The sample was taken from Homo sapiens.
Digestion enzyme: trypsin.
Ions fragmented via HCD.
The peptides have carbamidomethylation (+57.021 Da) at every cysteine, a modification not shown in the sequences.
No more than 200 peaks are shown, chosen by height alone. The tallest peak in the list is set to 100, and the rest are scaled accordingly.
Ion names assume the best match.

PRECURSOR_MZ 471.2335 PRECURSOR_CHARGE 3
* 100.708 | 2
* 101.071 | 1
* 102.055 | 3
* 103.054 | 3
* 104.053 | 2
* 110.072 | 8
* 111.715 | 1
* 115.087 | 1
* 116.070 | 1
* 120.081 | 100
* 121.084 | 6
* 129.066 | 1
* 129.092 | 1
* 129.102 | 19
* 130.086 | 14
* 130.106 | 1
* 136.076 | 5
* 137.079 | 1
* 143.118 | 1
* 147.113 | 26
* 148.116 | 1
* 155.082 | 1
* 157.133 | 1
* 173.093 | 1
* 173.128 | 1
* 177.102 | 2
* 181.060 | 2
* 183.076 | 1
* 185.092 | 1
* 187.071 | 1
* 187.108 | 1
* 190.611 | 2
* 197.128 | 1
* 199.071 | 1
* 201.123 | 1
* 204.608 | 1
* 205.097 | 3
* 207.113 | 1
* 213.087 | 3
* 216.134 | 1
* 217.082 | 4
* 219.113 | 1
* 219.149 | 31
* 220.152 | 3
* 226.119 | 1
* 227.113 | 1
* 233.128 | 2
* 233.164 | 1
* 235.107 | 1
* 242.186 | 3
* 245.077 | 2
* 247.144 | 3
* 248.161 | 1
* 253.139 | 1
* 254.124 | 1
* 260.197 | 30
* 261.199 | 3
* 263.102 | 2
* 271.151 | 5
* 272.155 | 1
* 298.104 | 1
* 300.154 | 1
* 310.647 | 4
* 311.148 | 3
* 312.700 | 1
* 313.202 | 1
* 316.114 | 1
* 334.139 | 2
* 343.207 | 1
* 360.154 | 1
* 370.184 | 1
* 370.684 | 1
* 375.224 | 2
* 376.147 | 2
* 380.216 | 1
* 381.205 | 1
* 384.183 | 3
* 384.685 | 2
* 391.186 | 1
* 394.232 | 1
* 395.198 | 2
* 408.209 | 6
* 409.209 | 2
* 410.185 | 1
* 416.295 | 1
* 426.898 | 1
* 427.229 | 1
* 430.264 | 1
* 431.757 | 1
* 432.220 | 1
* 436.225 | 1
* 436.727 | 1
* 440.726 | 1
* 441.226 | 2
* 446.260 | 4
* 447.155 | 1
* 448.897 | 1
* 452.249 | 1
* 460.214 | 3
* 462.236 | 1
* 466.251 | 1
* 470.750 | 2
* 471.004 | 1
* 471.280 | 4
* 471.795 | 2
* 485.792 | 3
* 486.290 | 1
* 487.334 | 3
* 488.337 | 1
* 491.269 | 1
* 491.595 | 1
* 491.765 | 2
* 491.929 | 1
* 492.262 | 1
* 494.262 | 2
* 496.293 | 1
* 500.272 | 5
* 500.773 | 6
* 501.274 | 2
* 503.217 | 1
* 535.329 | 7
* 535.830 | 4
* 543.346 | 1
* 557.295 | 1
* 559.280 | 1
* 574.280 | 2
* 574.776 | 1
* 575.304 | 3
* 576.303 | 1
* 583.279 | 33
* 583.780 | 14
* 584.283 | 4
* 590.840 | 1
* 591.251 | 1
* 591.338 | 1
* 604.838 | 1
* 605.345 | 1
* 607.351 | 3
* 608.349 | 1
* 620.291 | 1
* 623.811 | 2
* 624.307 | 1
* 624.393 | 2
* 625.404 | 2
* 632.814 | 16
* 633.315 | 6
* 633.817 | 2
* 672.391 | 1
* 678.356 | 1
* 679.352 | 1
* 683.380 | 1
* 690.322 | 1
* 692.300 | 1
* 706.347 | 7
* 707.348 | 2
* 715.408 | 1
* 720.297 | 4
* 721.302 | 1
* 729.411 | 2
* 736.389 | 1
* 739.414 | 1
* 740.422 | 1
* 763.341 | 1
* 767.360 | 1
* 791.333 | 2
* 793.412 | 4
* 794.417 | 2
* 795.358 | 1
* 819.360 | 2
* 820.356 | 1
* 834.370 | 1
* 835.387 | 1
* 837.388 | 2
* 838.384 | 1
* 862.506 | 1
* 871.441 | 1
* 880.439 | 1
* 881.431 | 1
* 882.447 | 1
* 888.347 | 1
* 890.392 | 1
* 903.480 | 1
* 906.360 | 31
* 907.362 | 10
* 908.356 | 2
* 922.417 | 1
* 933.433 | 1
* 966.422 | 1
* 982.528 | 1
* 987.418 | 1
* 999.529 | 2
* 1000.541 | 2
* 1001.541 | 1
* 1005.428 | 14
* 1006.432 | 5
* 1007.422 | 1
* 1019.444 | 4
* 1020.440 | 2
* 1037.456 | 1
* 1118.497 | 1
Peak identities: y1 +K = 147.113 | y2 +I = 260.197 | y3 +D = 375.224 | y4 +A = 446.260 | y5 +E = 575.304 | y7 +EM = 835.387 | y8 +S = 922.417 | y10^2 +SR = 583.279 | y11^2 +V = 632.814 | b2 +FV = 247.144 | b6 = 706.347 | b7 +M = 837.388 | y1-18 = 129.102 | y1-17 = 130.086 | y2-18 = 242.186 | y5-18 = 557.295 | y11-18^2 = 623.811 | a2 = 219.149 | a6 = 678.356 | internal AD = 187.071 | internal VS = 187.108 | internal SE-18 = 199.071 | internal SE = 217.082 | internal EAD-18 = 298.104 | internal ADI = 300.154 | internal EAD = 316.114 | internal VSR = 343.207 | internal MEAD = 447.155 | internal SRSE = 460.214 | Imm-E = 102.055 | Imm-M = 104.053 | Imm-F = 120.081 | Imm-F isotope = 121.084 | y1-18 isotope = 130.106 | y1 isotope = 148.116 | a2 isotope = 220.152 | y2 isotope = 261.199 | y5 isotope = 576.303 | y10^2 isotope = 583.780 | y10^2 2nd isotope = 584.283 | y11-18^2 isotope = 624.307 | y11^2 isotope = 633.315 | y11^2 2nd isotope = 633.817 | b6 isotope = 707.348 | b7 isotope = 838.384
Best match: FVSRSEMEADIK
How sure: 0.99
Modifications: none
Calculated monoisotopic mass: 1410.6813 Da
Cleavages seen: 10 of 11
Species: Homo sapiens
Precursor neutral mass: 1410.679 Da
Order not fixed by the main ion series: S3-R4